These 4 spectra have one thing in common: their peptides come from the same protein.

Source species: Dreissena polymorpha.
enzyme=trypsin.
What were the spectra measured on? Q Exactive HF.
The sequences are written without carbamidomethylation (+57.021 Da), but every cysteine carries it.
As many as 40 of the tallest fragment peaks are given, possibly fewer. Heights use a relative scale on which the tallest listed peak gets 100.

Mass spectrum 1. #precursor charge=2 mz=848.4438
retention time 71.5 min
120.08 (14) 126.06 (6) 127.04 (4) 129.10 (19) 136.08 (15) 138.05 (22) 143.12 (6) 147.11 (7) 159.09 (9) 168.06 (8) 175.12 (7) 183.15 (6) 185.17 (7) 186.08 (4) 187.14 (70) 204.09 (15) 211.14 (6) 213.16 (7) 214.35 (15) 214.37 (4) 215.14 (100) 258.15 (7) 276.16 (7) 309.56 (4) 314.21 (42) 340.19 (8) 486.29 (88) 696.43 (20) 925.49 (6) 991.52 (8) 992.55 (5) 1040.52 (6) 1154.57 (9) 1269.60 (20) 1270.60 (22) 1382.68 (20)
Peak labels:
  147.11 y1
  276.16 y2
  486.29 y4
  696.43 y6
  925.49 y8
  1040.52 y9
  1154.57 y10
  1269.60 y11
  1382.68 y12
  215.14 b2
  314.21 b3
  129.10 y1-18
  258.15 y2-18
  187.14 a2
  183.15 int PL-28
  185.17 int LV-28
  211.14 int PL
  213.16 int LV
  340.19 int PLE
  1270.60 y11 isotope
Candidate: TLVIDNDDNPLPLEK - confident, 99%

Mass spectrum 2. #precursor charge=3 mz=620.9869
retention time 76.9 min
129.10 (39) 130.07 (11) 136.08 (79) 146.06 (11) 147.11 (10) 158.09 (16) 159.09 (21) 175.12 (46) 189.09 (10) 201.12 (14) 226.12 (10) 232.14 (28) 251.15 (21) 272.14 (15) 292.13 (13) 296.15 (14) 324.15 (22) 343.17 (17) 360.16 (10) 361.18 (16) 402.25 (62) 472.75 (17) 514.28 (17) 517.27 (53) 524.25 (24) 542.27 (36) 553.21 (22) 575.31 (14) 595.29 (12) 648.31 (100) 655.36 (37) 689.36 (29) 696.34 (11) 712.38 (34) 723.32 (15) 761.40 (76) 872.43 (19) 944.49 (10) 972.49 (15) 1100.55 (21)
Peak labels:
  175.12 y1
  402.25 y3
  517.27 y4
  648.31 y5
  761.40 y6
  292.13 b3
  542.27 b5
  655.36 b6
  712.38 b7
  972.49 b9
  1100.55 b10
  158.09 y1-17
  272.14 y2-17
  872.43 y7-17
  595.29 y10-17(2+)
  514.28 a5
  251.15 int IH
  360.16 int IMD
  136.08 imm. Y
Candidate: SGFIHIGPYQIMDLNR - confident, 99%

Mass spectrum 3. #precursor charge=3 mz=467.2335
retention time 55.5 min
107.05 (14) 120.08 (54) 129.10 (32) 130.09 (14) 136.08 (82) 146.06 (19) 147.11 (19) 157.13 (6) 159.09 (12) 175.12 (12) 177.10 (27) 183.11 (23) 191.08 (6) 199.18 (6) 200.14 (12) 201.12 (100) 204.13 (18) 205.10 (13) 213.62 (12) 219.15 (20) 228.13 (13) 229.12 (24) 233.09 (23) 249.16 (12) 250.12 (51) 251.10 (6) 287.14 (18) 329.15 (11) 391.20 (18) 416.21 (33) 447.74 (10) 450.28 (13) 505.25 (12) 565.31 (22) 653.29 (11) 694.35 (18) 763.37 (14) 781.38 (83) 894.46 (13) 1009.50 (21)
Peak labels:
  147.11 y1
  450.28 y3
  565.31 y4
  694.35 y5
  781.38 y6
  894.46 y7
  447.74 y7(2+)
  1009.50 y8
  505.25 y8(2+)
  391.20 b3
  129.10 y1-18
  130.09 y1-17
  763.37 y6-18
  250.12 a2
  183.11 int IS-18
  201.12 int IS
  229.12 int LD
  120.08 imm. F
  136.08 imm. Y
Candidate: NYLDISEDRFK - confident, 98%

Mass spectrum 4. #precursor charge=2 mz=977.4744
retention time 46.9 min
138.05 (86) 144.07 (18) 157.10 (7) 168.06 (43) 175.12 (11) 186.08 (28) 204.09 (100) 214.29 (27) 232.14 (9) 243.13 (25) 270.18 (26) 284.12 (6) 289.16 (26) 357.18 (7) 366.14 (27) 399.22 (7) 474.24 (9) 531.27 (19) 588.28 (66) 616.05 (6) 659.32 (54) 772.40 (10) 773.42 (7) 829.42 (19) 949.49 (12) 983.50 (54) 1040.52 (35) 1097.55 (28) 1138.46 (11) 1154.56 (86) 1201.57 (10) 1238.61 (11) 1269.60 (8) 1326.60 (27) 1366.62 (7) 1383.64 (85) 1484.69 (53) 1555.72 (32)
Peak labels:
  175.12 y1
  232.14 y2
  289.16 y3
  474.24 y6
  531.27 y7
  588.28 y8
  659.32 y9
  772.40 y10
  829.42 y11
  983.50 y13
  1040.52 y14
  1097.55 y15
  1154.56 y16
  1269.60 y17
  1326.60 y18
  1383.64 y19
  1484.69 y20
  1555.72 y21
  157.10 b2
  270.18 b3
  399.22 b4
  1366.62 y19-17
  243.13 int IE
Candidate: GVIEATGGDGGGPGGLAGGGGAGGR - confident, 99%

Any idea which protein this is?
F5/8 type C domain-containing protein (DPMN_003957, A0A9D4MPW6).